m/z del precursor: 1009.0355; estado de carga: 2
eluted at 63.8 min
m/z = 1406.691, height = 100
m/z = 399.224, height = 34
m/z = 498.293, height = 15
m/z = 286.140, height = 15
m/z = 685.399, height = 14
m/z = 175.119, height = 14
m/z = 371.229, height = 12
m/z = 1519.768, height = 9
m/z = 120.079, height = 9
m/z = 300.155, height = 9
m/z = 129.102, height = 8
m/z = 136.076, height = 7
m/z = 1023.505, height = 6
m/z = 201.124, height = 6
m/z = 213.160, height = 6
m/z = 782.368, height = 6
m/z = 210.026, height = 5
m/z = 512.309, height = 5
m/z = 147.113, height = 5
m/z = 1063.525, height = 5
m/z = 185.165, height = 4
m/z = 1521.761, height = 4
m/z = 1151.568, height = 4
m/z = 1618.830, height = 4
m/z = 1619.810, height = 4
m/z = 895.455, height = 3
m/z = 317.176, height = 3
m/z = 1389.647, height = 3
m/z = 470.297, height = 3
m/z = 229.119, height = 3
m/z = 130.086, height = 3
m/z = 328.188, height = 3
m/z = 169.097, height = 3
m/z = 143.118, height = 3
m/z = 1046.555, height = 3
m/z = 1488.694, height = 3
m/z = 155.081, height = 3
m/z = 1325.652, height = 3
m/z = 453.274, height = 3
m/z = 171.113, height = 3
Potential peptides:
1) VADIVIPSAQGAIGAGGMAYR	0.99
Mods: none | Molecular formula: C88H145N25O27S | Calculated monoisotopic mass: 2016.0462 Da | Precursor error: +5.1 ppm | Matched intensity: 76% | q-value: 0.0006 | Species: Candidatus Methylomirabilis | Observed mass: 2016.056 Da | Stretches of unproven order: V1-A2, P7-A9, G11-A12, G14-Y20
Peak labels:
136.076,imm(Y)
143.118,a2
171.113,b2
175.119,y1
185.165,int(IV-CO)
201.124,int(DI-CO)
213.160,int(IV)
229.119,int(DI)
286.140,b3
300.155,int(ADI)
328.188,int(DIV)
371.229,a4
399.224,b4
470.297,a5
498.293,b5
782.368,y8
895.455,y9
1023.505,y11
1151.568,y12
1406.691,y15
1519.768,y16
1618.830,y17

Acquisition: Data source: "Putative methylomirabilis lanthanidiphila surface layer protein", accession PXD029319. Organism of origin: Candidatus Methylomirabilis lanthanidiphila. Experimental condition: material: enriched S-layer patches from bioreactor enrichment culture; medium: nitrite mineral medium with methane; extract: S-layer enrichment (SDS boiling, ultracentrifugation). Digestion protease: trypsin. The experiment used Q Exactive as its mass spectrometer.